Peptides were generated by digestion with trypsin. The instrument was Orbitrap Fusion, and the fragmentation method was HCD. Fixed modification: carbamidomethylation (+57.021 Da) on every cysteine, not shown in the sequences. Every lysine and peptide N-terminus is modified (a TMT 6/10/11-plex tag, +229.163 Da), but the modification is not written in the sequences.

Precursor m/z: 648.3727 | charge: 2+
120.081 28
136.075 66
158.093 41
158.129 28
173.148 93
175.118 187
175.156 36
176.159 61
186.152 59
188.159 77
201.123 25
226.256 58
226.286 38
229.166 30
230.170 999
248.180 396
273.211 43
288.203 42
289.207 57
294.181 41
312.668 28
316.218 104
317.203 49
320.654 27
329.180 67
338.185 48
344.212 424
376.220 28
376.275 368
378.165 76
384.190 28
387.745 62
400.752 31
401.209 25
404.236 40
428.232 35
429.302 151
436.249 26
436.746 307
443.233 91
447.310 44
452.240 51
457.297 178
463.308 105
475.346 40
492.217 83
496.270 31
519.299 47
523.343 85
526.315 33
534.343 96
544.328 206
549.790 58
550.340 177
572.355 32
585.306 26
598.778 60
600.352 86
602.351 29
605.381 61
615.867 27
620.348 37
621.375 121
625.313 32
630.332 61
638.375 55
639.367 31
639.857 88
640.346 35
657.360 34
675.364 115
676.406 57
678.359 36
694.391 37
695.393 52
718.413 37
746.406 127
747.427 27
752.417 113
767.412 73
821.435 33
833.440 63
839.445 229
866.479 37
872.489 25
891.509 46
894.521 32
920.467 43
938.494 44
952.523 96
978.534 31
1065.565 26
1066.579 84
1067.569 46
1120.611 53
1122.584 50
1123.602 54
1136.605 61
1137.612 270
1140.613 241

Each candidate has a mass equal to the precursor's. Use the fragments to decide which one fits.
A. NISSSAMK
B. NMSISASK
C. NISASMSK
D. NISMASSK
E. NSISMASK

Candidate D, NISMASSK.

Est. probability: 99%
Assignments:
230.17 intact tag
344.21 b1
376.28 y1
839.45 y6
544.33 b3
457.30 b2
550.34 y3
429.30 a2
746.41 b5
621.38 y4
675.36 b4
752.42 y5
463.31 y2
316.22 a1
952.52 y7
639.86 p-NH3++
833.44 b6
920.47 b7
718.41 a5
657.36 b4-H2O
821.44 y6-H2O
526.32 b3-H2O
639.37 p-H2O++